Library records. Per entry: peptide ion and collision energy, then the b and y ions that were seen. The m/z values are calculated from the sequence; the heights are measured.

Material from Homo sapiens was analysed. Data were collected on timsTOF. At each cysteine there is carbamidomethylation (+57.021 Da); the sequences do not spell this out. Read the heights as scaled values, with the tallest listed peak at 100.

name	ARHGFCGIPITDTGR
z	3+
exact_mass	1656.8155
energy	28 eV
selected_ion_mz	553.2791
      mass  Abund (%)        ion
   333.188         38         y3
   380.203         45       y7++
   393.677         50       b7++
   422.226         27         b4
   448.215         41         y4
   549.263         37         y5
   569.294         31         b5
   647.316         11      y12++
   662.347         24         y6
   759.400        100         y7
   786.346         64         b7
   899.430         32         b8
$$$$

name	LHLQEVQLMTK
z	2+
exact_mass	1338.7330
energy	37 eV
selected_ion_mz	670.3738
      mass  Abund (%)        ion
   251.150         51         b2
   379.201         35         y3
   492.285        100         y4
   492.293         85         b4
   620.344        100         y5
   720.404         80         b6
   848.455         49         y7
   848.462         64         b7
   961.547         42         b8
   976.513         30         y8
  1092.587         41         b9
$$$$

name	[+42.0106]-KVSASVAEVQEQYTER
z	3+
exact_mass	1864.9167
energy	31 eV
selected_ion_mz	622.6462
      mass  Abund (%)        ion
   357.213        100         b3
   526.754         99       y8++
   685.388         81         b7
   696.331         86         y5
   731.365         99      b13++
   814.430         62         b8
   953.432         81         y7
  1052.501         48         y8
  1181.543         59         y9
$$$$

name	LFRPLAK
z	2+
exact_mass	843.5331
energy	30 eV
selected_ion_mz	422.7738
      mass  Abund (%)        ion
   417.261         84         b3
   584.388         92         y5
   627.398         64         b5
   698.435         94         b6
   731.456        100         y6
$$$$

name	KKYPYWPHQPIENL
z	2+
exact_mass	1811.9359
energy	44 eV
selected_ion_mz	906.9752
      mass  Abund (%)        ion
   420.261         63         b3
   680.377         45         b5
   866.456        100         b6
   947.495         68         y8
   963.509         33         b7
  1100.568         24         b8
  1228.626         45         b9
  1325.679         88        b10
$$$$

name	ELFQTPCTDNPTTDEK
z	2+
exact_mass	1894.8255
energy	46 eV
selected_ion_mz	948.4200
      mass  Abund (%)        ion
   243.134         46         b2
   390.202         56         b3
   391.182         50         y3
   492.230         57         y4
   518.261         47         b4
   593.278         37         y5
   619.309         93         b5
   690.330        100         y6
   716.361         18         b6
   804.373         30         y7
   876.392         33         b7
   919.400         61         y8
  1020.448         15         y9
  1180.479         27        y10
  1277.531         73        y11
  1378.579         48        y12
  1506.638         47        y13
$$$$

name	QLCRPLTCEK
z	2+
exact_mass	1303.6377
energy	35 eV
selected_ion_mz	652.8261
      mass  Abund (%)        ion
   276.155         99         y2
   436.186         82         y3
   537.234         85         y4
   558.282         64         b4
   650.318         23         y5
   655.334         51         b5
   747.371         26         y6
   768.419         79         b6
   869.466         74         b7
  1063.502        100         y8
  1158.539         83         b9
  1176.586         31         y9
$$$$

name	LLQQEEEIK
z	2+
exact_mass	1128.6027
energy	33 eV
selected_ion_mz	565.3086
      mass  Abund (%)        ion
   260.197         11         y2
   355.234         10         b3
   389.239         21         y3
   483.293         12         b4
   518.282         28         y4
   612.335          7         b5
   647.325         59         y5
   741.378          5         b6
   775.383        100         y6
   870.420          5         b7
   903.442         95         y7
   983.504          7         b8
  1016.526         32         y8
$$$$

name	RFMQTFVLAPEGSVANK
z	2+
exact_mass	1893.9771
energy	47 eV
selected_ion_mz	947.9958
      mass  Abund (%)        ion
   332.193         28         y3
   435.217         15         b3
   575.315        100         y6
   801.410         47         y8
   811.392         45         b6
   872.447         28         y9
   910.460         39         b7
  1023.544         34         b8
  1094.582         53         b9
  1563.799          7        b14
  1634.836          6        b15
$$$$

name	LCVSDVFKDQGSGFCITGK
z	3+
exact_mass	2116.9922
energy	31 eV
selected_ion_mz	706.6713
      mass  Abund (%)        ion
   274.122         46         b2
   373.190         63         b3
   532.758         72       b9++
   578.297         56         y5
   649.314         55      y12++
   722.848         77      y13++
   725.365        100         y6
   772.382         63      y14++
   873.412         51      y16++
   922.946         48      y17++
   926.440         15         y9
$$$$

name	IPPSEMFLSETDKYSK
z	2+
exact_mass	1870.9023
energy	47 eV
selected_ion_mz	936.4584
      mass  Abund (%)        ion
   397.208        100         y3
   524.271         74         b5
   525.303         37         y4
   655.312         45         b6
   741.378         64         y6
   802.380         95         b7
   915.464         13         b8
  1070.536         71         y9
  1217.605         55        y10
  1348.645         60        y11
$$$$

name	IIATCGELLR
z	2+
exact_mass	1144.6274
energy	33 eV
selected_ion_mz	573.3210
      mass  Abund (%)        ion
   227.175         69         b2
   298.213         42         b3
   401.287         13         y3
   530.330         37         y4
   587.351         63         y5
   747.382         50         y6
   848.429         31         y7
   919.467        100         y8
  1032.551         18         y9
$$$$